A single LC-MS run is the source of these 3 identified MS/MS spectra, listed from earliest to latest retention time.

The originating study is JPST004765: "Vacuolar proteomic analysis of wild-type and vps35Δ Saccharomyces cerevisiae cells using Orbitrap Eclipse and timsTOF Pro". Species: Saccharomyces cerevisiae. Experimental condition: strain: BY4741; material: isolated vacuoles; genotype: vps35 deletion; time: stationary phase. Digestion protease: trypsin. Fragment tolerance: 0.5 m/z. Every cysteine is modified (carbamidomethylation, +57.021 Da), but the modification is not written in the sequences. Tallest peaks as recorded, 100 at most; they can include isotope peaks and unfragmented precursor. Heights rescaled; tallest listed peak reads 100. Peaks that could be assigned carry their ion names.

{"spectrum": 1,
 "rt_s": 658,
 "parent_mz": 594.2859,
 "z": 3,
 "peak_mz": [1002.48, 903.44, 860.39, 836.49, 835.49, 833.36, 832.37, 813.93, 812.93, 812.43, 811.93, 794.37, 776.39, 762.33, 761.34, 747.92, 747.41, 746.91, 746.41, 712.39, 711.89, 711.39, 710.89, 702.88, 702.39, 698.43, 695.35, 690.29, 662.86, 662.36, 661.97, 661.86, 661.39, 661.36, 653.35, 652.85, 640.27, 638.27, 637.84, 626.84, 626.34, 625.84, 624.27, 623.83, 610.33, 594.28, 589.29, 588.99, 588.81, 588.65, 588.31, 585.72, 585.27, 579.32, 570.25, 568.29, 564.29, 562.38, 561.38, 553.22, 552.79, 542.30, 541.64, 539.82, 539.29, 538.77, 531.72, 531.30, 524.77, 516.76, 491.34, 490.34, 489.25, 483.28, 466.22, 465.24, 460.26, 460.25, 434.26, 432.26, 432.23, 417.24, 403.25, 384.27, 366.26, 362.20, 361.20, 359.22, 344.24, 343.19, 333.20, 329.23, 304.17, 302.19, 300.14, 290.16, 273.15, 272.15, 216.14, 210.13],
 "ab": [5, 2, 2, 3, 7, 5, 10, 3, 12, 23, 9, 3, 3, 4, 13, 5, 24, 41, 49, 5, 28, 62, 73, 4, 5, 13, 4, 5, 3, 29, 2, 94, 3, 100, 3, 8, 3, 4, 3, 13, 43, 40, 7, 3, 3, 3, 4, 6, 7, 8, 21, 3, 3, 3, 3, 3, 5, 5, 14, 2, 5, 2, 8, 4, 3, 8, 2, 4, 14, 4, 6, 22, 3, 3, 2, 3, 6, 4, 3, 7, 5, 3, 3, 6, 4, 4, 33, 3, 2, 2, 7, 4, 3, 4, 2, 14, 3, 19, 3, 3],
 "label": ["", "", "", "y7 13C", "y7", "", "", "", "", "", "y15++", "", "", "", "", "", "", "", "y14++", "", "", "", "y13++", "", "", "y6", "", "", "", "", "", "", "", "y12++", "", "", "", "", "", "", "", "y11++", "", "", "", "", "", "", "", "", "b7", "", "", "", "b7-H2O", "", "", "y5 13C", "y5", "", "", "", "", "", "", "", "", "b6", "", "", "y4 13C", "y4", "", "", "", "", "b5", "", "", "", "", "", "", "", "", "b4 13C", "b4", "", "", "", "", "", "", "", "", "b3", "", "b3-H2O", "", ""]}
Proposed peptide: GTMAVAGDNEHHAPFVK [99%]
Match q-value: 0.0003

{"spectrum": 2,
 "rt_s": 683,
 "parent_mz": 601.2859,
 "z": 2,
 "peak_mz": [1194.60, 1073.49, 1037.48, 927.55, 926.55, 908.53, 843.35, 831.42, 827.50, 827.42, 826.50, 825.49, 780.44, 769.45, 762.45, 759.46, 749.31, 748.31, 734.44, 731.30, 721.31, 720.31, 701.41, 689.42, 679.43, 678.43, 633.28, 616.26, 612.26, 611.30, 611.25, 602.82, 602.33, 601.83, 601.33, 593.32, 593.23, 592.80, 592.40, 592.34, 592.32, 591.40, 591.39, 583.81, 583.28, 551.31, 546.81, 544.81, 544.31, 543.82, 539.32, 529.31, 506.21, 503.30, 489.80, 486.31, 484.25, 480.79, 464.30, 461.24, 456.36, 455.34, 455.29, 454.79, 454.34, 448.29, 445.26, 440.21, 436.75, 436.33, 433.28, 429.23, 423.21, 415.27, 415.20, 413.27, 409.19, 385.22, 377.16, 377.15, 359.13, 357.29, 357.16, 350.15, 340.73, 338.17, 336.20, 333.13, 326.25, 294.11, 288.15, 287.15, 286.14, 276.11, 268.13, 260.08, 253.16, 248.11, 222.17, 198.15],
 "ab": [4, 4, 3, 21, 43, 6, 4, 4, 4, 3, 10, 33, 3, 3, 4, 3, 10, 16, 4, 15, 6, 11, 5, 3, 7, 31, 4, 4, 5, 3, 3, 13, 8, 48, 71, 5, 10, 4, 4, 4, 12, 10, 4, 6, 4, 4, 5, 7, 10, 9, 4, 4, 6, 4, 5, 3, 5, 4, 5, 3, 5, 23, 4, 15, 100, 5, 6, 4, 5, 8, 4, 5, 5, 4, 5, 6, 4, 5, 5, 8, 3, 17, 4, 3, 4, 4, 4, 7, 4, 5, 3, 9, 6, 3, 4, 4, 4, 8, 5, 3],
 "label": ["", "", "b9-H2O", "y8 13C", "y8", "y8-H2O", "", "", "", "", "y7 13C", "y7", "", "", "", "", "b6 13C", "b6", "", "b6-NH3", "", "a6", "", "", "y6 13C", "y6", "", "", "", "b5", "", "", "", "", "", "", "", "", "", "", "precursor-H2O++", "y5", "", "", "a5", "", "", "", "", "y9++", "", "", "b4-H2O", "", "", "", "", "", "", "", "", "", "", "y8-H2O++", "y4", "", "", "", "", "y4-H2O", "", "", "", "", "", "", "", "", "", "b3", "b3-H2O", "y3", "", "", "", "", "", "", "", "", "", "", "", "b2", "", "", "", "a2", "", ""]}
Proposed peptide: DCTFSHPPLK [99%]
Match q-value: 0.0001

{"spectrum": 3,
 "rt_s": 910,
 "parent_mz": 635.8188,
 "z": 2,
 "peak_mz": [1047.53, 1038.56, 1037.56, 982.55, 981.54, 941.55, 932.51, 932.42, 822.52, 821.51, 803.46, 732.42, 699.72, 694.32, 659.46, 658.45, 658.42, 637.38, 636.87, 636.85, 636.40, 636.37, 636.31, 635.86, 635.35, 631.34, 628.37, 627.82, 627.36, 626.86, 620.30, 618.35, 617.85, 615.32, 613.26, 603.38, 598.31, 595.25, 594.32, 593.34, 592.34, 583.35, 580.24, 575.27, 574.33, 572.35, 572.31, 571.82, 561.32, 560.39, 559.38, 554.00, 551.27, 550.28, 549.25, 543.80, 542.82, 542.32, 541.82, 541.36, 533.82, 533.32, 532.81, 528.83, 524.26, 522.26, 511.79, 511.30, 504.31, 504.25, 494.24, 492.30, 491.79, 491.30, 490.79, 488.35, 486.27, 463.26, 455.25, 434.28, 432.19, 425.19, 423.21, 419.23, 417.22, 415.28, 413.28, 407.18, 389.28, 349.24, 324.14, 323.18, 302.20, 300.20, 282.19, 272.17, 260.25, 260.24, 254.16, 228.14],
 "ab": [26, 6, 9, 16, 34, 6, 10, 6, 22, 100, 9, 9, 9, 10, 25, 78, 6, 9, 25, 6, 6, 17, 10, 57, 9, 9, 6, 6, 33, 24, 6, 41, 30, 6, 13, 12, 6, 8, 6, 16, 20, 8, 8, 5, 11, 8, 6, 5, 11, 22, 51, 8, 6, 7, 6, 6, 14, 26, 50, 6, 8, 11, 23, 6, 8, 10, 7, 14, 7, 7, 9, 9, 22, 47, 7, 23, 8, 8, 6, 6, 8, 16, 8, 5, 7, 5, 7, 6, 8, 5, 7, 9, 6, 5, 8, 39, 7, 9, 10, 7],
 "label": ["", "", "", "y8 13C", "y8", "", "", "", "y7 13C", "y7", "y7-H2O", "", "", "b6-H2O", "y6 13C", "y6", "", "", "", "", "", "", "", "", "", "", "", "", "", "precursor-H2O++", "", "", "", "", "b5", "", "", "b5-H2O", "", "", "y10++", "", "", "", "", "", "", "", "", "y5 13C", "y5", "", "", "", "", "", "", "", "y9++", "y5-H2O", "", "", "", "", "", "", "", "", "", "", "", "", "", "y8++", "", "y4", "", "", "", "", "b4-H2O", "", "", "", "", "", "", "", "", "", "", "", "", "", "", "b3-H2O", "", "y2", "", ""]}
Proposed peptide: STTCYVAEVIK [99%]
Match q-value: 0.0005